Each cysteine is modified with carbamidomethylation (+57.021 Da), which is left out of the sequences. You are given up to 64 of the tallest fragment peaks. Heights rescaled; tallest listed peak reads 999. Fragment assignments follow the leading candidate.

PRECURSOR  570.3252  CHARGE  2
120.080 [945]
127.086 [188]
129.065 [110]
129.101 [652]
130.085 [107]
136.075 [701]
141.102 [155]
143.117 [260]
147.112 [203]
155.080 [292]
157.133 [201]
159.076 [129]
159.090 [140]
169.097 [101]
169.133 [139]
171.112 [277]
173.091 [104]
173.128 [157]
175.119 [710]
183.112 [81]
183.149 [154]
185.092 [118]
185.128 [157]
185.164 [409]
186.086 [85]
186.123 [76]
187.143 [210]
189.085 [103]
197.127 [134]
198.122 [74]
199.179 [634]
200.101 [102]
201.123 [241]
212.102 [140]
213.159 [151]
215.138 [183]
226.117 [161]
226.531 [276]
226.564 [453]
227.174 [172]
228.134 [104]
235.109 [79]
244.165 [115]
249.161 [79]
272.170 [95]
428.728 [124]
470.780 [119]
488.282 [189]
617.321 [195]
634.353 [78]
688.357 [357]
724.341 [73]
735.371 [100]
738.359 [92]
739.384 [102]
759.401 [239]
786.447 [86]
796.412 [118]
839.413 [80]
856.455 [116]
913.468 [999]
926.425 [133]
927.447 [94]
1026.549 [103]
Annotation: y1 +R (175.119); y4 +LAE (488.282); y5 +E (617.321); y6 +A (688.357); y7 +A (759.401); y8 +P (856.455); y8²⁺ (428.728); y9 +G (913.468); y10 +I (1026.549); b2 +LI (227.174); y8-NH3 (839.413); b7-H2O (634.353); a2 (199.179); internal-GPA (226.117)
Plausible peptides:
1. LIGPAAELAER | high
Calculated mass: 1138.6346 Da; Precursor error: +1.1 ppm; Residues whose order the peaks leave open: L8-E10

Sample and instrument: Peptides were generated by digestion with trypsin. The spectra come from Orbitrap Exploris 480, and fragmentation was by HCD.